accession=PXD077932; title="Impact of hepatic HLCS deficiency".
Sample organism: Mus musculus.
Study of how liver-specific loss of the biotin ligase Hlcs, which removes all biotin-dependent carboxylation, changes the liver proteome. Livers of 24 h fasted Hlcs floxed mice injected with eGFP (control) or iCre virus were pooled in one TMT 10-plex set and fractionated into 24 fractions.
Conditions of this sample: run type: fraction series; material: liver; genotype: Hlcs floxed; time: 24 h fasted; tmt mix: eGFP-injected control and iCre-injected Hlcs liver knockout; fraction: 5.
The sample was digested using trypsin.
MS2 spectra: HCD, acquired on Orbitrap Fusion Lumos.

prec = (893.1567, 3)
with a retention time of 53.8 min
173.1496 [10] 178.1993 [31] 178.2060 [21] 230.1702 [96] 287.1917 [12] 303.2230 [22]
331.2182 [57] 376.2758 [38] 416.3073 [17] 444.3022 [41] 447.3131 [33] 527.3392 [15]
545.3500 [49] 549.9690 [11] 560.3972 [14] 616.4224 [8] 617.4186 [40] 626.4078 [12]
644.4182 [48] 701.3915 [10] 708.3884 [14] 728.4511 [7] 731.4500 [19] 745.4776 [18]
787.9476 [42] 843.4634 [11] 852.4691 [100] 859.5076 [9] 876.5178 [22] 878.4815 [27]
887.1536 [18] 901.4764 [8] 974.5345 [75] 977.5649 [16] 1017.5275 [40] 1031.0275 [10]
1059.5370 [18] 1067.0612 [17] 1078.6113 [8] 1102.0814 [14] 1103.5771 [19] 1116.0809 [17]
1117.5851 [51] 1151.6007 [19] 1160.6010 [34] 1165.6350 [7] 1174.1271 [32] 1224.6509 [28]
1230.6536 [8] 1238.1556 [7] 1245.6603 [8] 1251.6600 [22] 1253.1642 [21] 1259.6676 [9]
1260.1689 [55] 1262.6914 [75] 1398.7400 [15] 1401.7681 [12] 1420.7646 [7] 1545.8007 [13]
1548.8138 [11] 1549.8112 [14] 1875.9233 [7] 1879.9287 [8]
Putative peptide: (tmt)-TITVSQDEGVRPSTTMQGLAK(tmt) [very strong]
PTMs: a TMT 6/10/11-plex tag on the N-terminus and a TMT 6/10/11-plex tag on K21 | Mass error: -1.5 ppm | Explained intensity: 79% | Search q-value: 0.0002
Assignments: {"y14^2+": 852.4691, "tag ion": 230.1702, "b7": 974.5345, "y10": 1262.6914, "b1": 331.2182, "y19^2+": 1117.5851, "b3": 545.3500, "b4": 644.4182, "y13^2+": 787.9476, "b2": 444.3022, "y17^2+": 1017.5275, "y4": 617.4186, "y1": 376.2758, "b9": 1160.6010, "y2": 447.3131, "y20^2+": 1174.1271, "y6": 876.5178, "a1": 303.2230, "b5": 731.4500, "b8": 1103.5771, "b20^2+": 1151.6007, "b18^2+": 1059.5370, "p-18^3+": 887.1536, "y5": 745.4776, "b19^2+": 1116.0809, "a2": 416.3073, "y18^2+": 1067.0612, "y7": 977.5649, "b11-17": 1398.7400, "b3-18": 527.3392, "y3": 560.3972, "b11^2+": 708.3884, "b4-18": 626.4078, "y11-17": 1401.7681, "y14-18^2+": 843.4634, "y11-17^2+": 701.3915, "b17^2+": 1031.0275, "b6": 859.5076, "b10": 1259.6676, "b15^2+": 901.4764, "y8": 1078.6113, "a4": 616.4224, "y10-17": 1245.6603, "y5-17": 728.4511, "y9": 1165.6350}